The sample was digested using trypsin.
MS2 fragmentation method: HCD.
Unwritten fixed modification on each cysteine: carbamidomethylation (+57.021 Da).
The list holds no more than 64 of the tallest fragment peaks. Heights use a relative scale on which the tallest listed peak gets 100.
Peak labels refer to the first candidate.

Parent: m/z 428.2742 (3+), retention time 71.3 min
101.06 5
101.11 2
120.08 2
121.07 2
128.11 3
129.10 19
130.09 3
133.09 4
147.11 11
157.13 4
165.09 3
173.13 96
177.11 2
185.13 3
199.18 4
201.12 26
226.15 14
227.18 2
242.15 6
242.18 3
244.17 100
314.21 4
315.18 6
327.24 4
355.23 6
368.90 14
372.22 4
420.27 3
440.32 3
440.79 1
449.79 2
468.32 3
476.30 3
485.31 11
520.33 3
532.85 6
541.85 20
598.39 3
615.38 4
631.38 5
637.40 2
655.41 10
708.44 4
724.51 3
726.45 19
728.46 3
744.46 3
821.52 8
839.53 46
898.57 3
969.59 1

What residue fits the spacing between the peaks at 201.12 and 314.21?
Measured gap 113.09 versus residue mass 113.08: a match to leucine or isoleucine (L/I).

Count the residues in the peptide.
Length: 12 residues.

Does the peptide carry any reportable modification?
No modifications to list.

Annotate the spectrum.
147.11 is y1+ +K, 244.17 is y2+ +P, 615.38 is y5+ +KKD, 728.46 is y6+ +L, 898.57 is y8+ +GL, 449.79 is y8++, 485.31 is y9++ +A, 541.85 is y10++ +L, 598.39 is y11++ +L, 201.12 is b2+ +SL, 314.21 is b3+ +L, 520.33 is b10++, 129.10 is y1-H2O+, 130.09 is y1-NH3+, 226.15 is y2-H2O+, 440.79 is y8-H2O++, 476.30 is y9-H2O++, 532.85 is y10-H2O++, 173.13 is a2+, 157.13 is int LA-CO, 185.13 is int LA, 199.18 is int LL-CO, 227.18 is int LL, 242.15 is int LAG, 242.18 is int LK, 355.23 is int LLAG, 372.22 is int KKD, 101.11 is Imm-K

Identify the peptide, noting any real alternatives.
SLLAGLLKKDPK
Est. probability: 0.99
Next best: none in contention

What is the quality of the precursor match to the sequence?
That is an error of -1.0 ppm, since the calculated m/z is 428.2746.

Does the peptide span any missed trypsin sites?
The enzyme failed to cut after K8 and K9, giving a count of 2.

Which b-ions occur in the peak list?
b2, b3 and b10.